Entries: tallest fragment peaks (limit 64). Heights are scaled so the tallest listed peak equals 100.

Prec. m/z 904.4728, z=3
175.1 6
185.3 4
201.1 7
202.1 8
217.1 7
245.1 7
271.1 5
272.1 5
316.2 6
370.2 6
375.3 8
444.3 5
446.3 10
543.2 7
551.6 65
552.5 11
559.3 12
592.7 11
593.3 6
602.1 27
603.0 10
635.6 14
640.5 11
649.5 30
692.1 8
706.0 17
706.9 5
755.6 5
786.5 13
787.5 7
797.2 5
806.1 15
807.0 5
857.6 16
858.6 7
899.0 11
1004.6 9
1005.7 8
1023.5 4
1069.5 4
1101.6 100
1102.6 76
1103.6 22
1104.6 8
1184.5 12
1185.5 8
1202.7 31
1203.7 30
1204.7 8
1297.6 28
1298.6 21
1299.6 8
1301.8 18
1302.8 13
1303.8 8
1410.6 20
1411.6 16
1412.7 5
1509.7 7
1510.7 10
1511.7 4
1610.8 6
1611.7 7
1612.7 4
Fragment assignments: 175.1 -> y1 +R | 375.3 -> y3 +SL | 446.3 -> y4 +A | 559.3 -> y5 +L | 786.5 -> y7 +QV | 857.6 -> y8 +A | 1004.6 -> y9 +F | 1101.6 -> y10 +P | 551.6 -> y10++ | 1202.7 -> y11 +T | 602.1 -> y11++ | 1301.8 -> y12 +V | 202.1 -> b2 +NS | 1069.5 -> b11 | 1184.5 -> b12 +D | 592.7 -> b12++ | 1297.6 -> b13 +L | 649.5 -> b13++ | 1410.6 -> b14 +I | 706.0 -> b14++ | 1509.7 -> b15 +V | 1610.8 -> b16 +T | 806.1 -> b16++ | 272.1 -> b3-NH3 | 370.2 -> b4-H2O | 640.5 -> b13-H2O++ or y6-H2O | 787.5 -> y7 isotope | 858.6 -> y8 isotope | 1102.6 -> y10 isotope | 1185.5 -> b12 isotope | 1298.6 -> b13 isotope | 1302.8 -> y12 isotope | 1411.6 -> b14 isotope
Best match: NSSVASEAHGEDLIVTPFAQVLASLR
Confidence in the match: high
PTMs: none | Monoisotopic mass: 2710.3926 Da | Mass error: +1.5 ppm | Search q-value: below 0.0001 | Observed mass: 2710.397 Da

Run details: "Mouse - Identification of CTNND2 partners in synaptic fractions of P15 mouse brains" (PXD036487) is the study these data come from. Species sampled: Mus musculus. Experimental condition: strain: Swiss; material: brain synaptic membrane fraction; time: postnatal day 15. Enzymatic digestion was performed using trypsin. Note that the data were acquired on Orbitrap Fusion with HCD fragmentation. Fragments were measured at unit resolution, so match them within 0.5 m/z.